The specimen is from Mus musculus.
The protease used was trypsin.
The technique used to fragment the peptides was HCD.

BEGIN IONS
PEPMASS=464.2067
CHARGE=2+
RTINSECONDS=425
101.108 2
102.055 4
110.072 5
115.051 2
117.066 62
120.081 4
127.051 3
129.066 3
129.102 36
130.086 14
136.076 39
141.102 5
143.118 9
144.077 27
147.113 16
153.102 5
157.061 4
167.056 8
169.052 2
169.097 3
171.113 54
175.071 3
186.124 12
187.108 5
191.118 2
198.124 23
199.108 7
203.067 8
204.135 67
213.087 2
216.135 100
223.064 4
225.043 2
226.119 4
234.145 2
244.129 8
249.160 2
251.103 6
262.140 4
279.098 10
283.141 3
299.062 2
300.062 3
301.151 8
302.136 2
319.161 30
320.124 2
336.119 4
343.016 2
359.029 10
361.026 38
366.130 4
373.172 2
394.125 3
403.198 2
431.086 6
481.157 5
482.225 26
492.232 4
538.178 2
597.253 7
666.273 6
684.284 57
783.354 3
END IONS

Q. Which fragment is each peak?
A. {"147.113": "y1 +K", "204.135": "y2 +G", "319.161": "y3 +D", "482.225": "y4 +Y", "597.253": "y5 +D", "684.284": "y6 +S", "783.354": "y7 +V", "244.129": "b2 +(cam)-SV", "129.102": "y1-H2O", "130.086": "y1-NH3", "186.124": "y2-H2O", "187.108": "y2-NH3", "301.151": "y3-H2O", "302.136": "y3-NH3", "666.273": "y6-H2O", "226.119": "b2-H2O", "117.066": "a1", "216.135": "a2", "175.071": "internal SD-CO", "203.067": "internal SD", "251.103": "internal DY-CO", "279.098": "internal DY", "336.119": "internal YDG", "366.130": "internal SDY", "394.125": "internal DYD", "481.157": "internal SDYD", "101.108": "imm K", "136.076": "imm Y"}

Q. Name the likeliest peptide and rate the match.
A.
- (cam)-SVSDYDGK: 90%

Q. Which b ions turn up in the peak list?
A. b2.

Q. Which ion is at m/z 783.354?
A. Ion: y7. m/z: 783.354. Corresponds to the last 7 residues (VSDYDGK), charge 1+.